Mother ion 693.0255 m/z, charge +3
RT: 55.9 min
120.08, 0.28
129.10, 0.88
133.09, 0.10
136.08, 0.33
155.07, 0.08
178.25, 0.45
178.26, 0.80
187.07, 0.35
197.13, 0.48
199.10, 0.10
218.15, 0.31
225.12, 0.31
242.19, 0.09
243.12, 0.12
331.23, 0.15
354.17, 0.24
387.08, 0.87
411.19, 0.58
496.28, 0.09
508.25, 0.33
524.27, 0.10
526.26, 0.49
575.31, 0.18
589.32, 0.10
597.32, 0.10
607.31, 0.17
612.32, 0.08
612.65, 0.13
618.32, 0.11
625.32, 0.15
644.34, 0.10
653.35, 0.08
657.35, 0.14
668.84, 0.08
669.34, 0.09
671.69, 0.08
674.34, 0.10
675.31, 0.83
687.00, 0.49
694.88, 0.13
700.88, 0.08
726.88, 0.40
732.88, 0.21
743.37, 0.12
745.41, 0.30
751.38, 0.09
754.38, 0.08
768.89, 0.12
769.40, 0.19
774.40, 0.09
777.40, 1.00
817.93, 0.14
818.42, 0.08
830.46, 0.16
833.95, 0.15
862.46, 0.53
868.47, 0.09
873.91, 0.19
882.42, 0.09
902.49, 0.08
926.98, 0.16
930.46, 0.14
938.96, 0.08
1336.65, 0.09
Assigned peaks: 218.15 [y2 +KA]; 331.23 [y3 +L]; 589.32 [y5 +EE]; 774.40 [y7 +NA]; 902.49 [y8 +K]; 653.35 [y11++ +QM(+15.99)K]; 726.88 [y12++ +F]; 777.40 [y13++ +T]; 833.95 [y14++ +L]; 862.46 [y15++ +G]; 575.31 [y15+++]; 926.98 [y16++ +E]; 618.32 [y16+++]; 225.12 [b2 +(-17.03)-QL]; 354.17 [b3 +E]; 411.19 [b4 +G]; 524.27 [b5 +L]; 625.32 [b6 +T]; 873.91 [b15++]; 930.46 [b16++ +L]; 644.34 [y11-H2O++]; 694.88 [y12-CH4SO++]; 745.41 [y13-CH4SO++]; 768.89 [y13-NH3++]; 830.46 [y15-CH4SO++]; 607.31 [b6-H2O]; 754.38 [b7-H2O]; 197.13 [a2]; 597.32 [a6]; 671.69 [precursor-CH4SO+++]; 120.08 [immonium F]; 769.40 [y13-NH3++ isotope]
Interpretation: (-17.03)-QLEGLTFQM(+15.99)KKNAEELKA
Match confidence: confident, 99%
Modified residues: cyclisation to pyroglutamate on the N-terminus and oxidation on M9
Calculated mass: 2076.0561 Da
Explained intensity: 47%
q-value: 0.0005
From protein: Apolipoprotein A-IV (APOA4, P06727)
Residues: 237-254
Organism: Homo sapiens
Precursor neutral mass: 2076.055 Da
Residues whose order the peaks leave open: Q1-L2, Q8-K10, N12-A13, K17-A18

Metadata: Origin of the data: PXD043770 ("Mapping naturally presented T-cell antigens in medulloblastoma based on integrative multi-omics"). In terms of species, the sample is from Homo sapiens. Sample conditions: material: brain tumor tissue; clinical group: medulloblastoma; extract: HLA class II immunoprecipitation (Tü39 and L243). Was there a digestion step? No, the peptides were measured without protease treatment. Mass spectrometer Orbitrap Fusion Lumos, fragmentation HCD.